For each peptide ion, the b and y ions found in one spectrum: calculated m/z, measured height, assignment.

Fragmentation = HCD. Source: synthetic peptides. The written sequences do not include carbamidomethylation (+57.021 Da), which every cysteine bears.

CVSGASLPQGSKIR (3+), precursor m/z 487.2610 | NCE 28
• 175.119 (3) y1
• 260.106 (22) b2
• 288.203 (2) y2
• 347.138 (6) b3
• 393.235 (57) y7^2
• 416.298 (1) y3
• 449.777 (7) y8^2
• 475.197 (1) b5
• 493.293 (11) y9^2
• 503.330 (2) y4
• 528.812 (7) y10^2
• 557.322 (18) y11^2
• 560.352 (16) y5
• 562.229 (3) b6
• 600.838 (100) y12^2
• 650.373 (6) y13^2
• 675.313 (2) b7
• 688.410 (10) y6
• 785.463 (89) y7
• 898.547 (4) y8
• 985.579 (2) y9

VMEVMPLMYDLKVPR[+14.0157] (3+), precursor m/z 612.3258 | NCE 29
• 231.116 (22) b2
• 286.187 (9) y2
• 360.159 (28) b3
• 385.256 (7) y3
• 452.766 (2) y7^2
• 459.227 (4) b4
• 513.351 (5) y4
• 518.286 (8) y8^2
• 574.828 (5) y9^2
• 623.355 (100) y10^2
• 626.435 (6) y5
• 688.875 (46) y11^2
• 738.409 (18) y12^2
• 741.462 (9) y6
• 802.931 (28) y13^2
• 868.451 (8) y14^2
• 904.525 (18) y7
• 1035.566 (12) y8
• 1148.650 (4) y9
• 1245.702 (25) y10
• 1376.743 (2) y11

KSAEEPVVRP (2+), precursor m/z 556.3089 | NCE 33
• 116.071 (6) y1
• 216.134 (13) b2
• 272.172 (6) y2
• 284.184 (1) y5^2
• 287.171 (5) b3
• 371.240 (3) y3
• 416.214 (6) b4
• 470.309 (4) y4
• 498.777 (13) b9^2
• 545.257 (11) b5
• 567.361 (79) y5
• 696.404 (30) y6
• 741.378 (3) b7
• 825.446 (23) y7
• 840.446 (4) b8
• 896.484 (52) y8
• 983.516 (100) y9

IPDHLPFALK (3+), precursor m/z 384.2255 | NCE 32
• 147.113 (63) y1
• 211.144 (2) b2
• 260.197 (37) y2
• 288.181 (14) y5^2
• 331.234 (22) y3
• 413.253 (29) y7^2
• 463.230 (56) b4
• 470.766 (12) y8^2
• 478.302 (20) y4
• 519.293 (12) y9^2
• 575.355 (100) y5
• 688.439 (30) y6
• 825.498 (10) y7
• 891.472 (4) b8
• 940.525 (9) y8